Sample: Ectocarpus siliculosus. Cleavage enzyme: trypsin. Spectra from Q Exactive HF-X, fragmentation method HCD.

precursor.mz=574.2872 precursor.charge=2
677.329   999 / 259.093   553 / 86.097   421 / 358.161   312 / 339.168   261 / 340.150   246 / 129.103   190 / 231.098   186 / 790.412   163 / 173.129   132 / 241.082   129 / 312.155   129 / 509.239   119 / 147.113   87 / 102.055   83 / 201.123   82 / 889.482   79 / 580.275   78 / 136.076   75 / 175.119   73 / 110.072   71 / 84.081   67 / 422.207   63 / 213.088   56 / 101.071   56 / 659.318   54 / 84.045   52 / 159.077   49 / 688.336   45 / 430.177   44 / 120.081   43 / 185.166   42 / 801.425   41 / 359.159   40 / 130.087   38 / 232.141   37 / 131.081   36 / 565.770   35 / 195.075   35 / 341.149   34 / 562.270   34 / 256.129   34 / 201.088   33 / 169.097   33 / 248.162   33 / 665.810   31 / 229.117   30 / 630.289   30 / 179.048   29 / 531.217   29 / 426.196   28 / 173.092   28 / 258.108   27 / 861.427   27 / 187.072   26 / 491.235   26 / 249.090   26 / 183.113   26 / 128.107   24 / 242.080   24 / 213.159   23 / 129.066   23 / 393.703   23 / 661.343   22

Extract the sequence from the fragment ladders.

Since the precursor at m/z 574.2872 has charge 2+, its neutral mass is 1146.560 Da.

y series | from C-terminus | start H2O + H+ (19.018):
y1 147.113: +128.095 = K
y2 248.162: +101.049 = T
y 422.207: +174.045 = a mass that would fit S + S
y 509.239: +87.032 = S
y 580.275: +71.036 = A
y 677.329: +97.054 = P
y 790.412: +113.083 = L/I
y 889.482: +99.070 = V
Whole peptide (MH+) minus the last y ion: 258.09 = a mass that would fit E + E

b series read N-terminus first; origin at a proton (1.007):
b2 259.093: +258.086 = a mass that would fit E + E
b3 358.161: +99.068 = V

Result: [gap 258.086]VLPAS[gap 174.045]TK, incomplete where a mass is shown. Each L may be isoleucine.

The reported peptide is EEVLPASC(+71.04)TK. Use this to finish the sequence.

EE weighs 258.085, for the gap of 258.086.
C(+71.04) weighs 174.046, for the gap of 174.045.
The peptide's calculated mass is 1146.559 Da.

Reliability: probable
Identified fragments: 147.11 -> y1 | 248.16 -> y2 | 422.21 -> y3 | 509.24 -> y4 | 580.28 -> y5 | 677.33 -> y6 | 339.17 -> y6²⁺ | 790.41 -> y7 | 889.48 -> y8 | 259.09 -> b2 | 358.16 -> b3 | 129.10 -> y1-H2O | 130.09 -> y1-NH3 | 562.27 -> y5-H2O | 659.32 -> y6-H2O | 241.08 -> b2-H2O | 340.15 -> b3-H2O | 102.06 -> a1 | 231.10 -> a2 | 565.77 -> precursor-NH3²⁺ | 131.08 -> internal AS-CO | 159.08 -> internal AS | 169.10 -> internal PA | 185.17 -> internal VL-CO | 201.12 -> internal EV-CO | 213.16 -> internal VL | 229.12 -> internal EV | 256.13 -> internal PAS | 430.18 -> internal PASC(+71.04) | 84.05 -> immonium E-H2O | 84.08 -> immonium K-NH3 | 86.10 -> immonium L/I